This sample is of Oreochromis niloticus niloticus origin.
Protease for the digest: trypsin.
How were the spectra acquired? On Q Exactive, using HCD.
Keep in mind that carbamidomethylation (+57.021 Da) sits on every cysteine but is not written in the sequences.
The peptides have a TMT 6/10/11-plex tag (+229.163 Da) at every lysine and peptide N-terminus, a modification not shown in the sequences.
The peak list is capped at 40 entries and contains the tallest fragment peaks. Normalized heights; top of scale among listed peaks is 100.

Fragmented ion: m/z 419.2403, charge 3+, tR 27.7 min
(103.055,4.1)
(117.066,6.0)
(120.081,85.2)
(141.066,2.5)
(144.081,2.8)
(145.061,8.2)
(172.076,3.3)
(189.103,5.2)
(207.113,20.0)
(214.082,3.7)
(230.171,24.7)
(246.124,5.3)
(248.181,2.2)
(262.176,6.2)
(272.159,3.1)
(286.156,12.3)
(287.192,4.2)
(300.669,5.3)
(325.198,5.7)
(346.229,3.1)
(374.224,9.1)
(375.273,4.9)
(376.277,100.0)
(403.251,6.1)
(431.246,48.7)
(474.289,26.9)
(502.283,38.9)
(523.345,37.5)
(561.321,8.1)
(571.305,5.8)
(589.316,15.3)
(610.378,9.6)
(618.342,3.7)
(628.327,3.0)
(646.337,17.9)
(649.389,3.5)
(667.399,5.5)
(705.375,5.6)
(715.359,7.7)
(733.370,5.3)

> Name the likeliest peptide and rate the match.
GSGASGSFK (confidence 0.99)

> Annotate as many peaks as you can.
int(SG-CO) = 117.066, imm. F = 120.081, int(SG) = 145.061, intact tag = 230.171, y2^2 = 262.176, b1 = 287.192, y4-H2O^2 = 325.198, a2 = 346.229, b2 = 374.224, y1 = 376.277, a3 = 403.251, b3 = 431.246, a4 = 474.289, b4 = 502.283, y2 = 523.345, a5 = 561.321, b5-H2O = 571.305, b5 = 589.316, y3 = 610.378, a6 = 618.342, b6-H2O = 628.327, b6 = 646.337, y4-H2O = 649.389, y4 = 667.399, a7 = 705.375, b7-H2O = 715.359, b7 = 733.370

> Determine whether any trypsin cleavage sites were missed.
No, none.

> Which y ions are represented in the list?
y1, y2, y3 and y4.